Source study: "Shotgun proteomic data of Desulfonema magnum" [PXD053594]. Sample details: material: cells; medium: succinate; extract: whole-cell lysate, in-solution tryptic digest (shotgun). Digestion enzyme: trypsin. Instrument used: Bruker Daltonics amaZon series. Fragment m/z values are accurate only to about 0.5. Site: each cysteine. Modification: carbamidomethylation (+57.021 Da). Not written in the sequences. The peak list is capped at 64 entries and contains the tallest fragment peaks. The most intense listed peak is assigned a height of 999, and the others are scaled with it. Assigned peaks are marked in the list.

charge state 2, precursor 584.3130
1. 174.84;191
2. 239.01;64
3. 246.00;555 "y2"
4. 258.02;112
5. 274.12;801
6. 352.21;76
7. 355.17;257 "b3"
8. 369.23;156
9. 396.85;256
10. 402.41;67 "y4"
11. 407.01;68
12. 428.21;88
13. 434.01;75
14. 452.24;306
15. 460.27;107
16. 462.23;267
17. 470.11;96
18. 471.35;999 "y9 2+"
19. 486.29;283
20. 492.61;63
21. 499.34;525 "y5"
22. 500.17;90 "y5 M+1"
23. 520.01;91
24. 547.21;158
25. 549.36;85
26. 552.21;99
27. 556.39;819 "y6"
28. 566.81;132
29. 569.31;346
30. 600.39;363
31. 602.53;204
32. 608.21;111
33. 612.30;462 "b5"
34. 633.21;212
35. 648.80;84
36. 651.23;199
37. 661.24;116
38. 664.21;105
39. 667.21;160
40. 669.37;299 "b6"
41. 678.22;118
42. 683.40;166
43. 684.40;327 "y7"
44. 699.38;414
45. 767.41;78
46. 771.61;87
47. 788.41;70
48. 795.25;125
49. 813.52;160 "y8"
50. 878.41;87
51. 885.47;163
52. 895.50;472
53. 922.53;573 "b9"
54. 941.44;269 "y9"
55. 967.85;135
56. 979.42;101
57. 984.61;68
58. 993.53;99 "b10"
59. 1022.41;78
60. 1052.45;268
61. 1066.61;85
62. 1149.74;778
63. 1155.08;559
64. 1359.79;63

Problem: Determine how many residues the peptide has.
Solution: 11 residues long.

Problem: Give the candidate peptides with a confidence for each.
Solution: {"IIQEQGPGVAR": "99%"}